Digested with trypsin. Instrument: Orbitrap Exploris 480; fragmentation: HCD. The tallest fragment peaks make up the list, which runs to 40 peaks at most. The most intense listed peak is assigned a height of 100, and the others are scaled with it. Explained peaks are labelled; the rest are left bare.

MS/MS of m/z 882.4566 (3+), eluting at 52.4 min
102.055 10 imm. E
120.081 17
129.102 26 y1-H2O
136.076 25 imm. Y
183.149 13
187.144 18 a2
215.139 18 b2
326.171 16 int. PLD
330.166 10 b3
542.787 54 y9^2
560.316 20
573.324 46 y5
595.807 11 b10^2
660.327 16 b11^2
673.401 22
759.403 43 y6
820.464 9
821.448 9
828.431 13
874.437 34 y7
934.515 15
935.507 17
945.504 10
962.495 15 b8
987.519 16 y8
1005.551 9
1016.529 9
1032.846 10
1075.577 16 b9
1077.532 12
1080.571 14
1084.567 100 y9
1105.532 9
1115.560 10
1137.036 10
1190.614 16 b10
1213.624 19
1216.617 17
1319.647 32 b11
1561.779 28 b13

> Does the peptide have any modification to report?
No modifications to list.

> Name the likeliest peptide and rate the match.
ITDYAERLIDELEPLDWPESIK (confidence 90%)

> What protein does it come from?
Leucine--tRNA ligase (leuS, B2UM29), residues 231 to 252.

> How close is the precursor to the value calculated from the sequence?
From the calculated m/z, 882.4497, an error of +7.8 ppm follows.